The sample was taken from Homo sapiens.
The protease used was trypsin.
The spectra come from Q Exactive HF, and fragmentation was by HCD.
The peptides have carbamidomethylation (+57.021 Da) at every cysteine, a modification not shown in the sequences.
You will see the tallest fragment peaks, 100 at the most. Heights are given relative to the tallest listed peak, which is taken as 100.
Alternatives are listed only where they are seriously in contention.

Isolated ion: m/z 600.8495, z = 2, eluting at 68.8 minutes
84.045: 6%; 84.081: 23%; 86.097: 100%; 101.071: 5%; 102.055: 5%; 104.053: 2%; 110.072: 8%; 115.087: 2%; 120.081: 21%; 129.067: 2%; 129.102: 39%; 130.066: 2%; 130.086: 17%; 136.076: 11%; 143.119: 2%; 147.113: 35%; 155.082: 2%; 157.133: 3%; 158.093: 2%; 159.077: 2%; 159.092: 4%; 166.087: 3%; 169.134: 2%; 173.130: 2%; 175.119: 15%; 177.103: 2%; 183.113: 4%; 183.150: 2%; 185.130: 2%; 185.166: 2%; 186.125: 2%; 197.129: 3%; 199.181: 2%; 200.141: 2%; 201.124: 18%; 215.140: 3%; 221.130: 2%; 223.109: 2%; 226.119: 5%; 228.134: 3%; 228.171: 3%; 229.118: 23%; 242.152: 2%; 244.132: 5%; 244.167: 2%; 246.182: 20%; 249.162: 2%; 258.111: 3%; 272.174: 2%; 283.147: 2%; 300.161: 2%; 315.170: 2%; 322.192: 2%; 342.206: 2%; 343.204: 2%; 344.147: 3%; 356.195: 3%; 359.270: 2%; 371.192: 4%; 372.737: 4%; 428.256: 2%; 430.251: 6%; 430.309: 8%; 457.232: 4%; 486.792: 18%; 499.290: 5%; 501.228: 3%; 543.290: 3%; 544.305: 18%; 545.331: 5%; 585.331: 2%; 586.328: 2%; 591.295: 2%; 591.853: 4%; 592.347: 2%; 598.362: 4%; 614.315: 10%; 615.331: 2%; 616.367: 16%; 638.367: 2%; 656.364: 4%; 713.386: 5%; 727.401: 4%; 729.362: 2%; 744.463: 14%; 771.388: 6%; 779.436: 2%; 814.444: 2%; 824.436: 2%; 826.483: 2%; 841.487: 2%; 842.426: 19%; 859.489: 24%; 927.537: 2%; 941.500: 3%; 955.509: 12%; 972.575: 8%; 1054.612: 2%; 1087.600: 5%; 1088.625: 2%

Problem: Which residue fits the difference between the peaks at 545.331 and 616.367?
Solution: Between the peaks lies a gap of 71.036, matching alanine (A), for which the residue mass is 71.037.

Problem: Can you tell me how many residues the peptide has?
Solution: Residue count: 11.

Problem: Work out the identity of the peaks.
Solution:
- 147.113: y1
- 246.182: y2
- 359.270: y3
- 430.309: y4
- 545.331: y5
- 616.367: y6
- 744.463: y7
- 372.737: y7++
- 859.489: y8
- 430.251: y8++
- 972.575: y9
- 486.792: y9++
- 1087.600: y10
- 544.305: y10++
- 229.118: b2
- 342.206: b3
- 457.232: b4
- 585.331: b5
- 656.364: b6
- 771.388: b7
- 842.426: b8
- 955.509: b9
- 129.102: y1-H2O
- 130.086: y1-NH3
- 228.171: y2-H2O
- 598.362: y6-H2O
- 841.487: y8-H2O
- 201.124: a2
- 157.133: int AI-CO
- 185.130: int AI
- 200.141: int KA
- 244.132: int DK
- 258.111: int ADA
- 315.170: int DKA
- 344.147: int DID
- 371.192: int ADAI
- 84.081: K-NH3 immonium
- 86.097: L/I immonium

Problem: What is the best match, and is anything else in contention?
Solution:
#1 LDIDKADAIVK 99%

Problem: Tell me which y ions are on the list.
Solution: y1, y2, y3, y4, y5, y6, y7, y8, y9 and y10.

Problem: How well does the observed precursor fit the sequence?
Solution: The calculated m/z is 600.8454, so the error is +6.9 ppm.

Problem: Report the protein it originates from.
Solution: Serrate RNA effector molecule homolog (SRRT, Q9BXP5), residues 238 to 248.

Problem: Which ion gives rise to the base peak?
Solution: What appears at m/z 86.097 is L/I immonium, namely the immonium ion of leucine or isoleucine.